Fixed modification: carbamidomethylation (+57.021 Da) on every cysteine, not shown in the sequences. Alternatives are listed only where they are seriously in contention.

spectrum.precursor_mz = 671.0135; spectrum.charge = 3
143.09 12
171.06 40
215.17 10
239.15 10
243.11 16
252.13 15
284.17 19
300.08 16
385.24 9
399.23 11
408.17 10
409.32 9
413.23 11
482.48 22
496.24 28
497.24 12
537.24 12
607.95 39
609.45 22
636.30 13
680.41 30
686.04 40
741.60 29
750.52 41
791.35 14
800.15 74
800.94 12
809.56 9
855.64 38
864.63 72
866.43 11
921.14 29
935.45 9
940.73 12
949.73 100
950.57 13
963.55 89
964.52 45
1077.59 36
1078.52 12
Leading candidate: IGLEVEGVHNPGEALSSFR (99%)
Calculated mass: 2010.0171 Da; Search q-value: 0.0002; Protein match: Phenylalanine--tRNA ligase beta subunit (pheT, A0A147I0W7); Protein positions: 28-46; Precursor neutral mass: 2010.019 Da; Order not fixed by the main ion series: G7-V8, S16-R19
Peak assignments:
y4+: 496.24
y5+: 609.45
y6+: 680.41
y7+: 809.56
y8+: 866.43
y9+: 963.55
y9++: 482.48
y10+: 1077.59
y11++: 607.95
y13++: 686.04
y14++: 750.52
y15++: 800.15
y16++: 864.63
y17++: 921.14
y18++: 949.73
b2+: 171.06
b3+: 284.17
b4+: 413.23
y14-H2O++: 741.60
y16-H2O++: 855.64
y18-H2O++: 940.73
a4+: 385.24
a2+ or b3++: 143.09
y4+ isotope: 497.24
y9+ isotope: 964.52
y10+ isotope: 1078.52

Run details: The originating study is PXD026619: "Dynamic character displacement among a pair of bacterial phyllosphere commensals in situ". The study's record names Rhizobium sp. Leaf68 and Sphingomonas sp. Leaf257. Digested with trypsin. The mass spectrometer used was Orbitrap Fusion, with HCD as the fragmentation method. Low-resolution MS/MS; allow 0.5 m/z on fragment masses.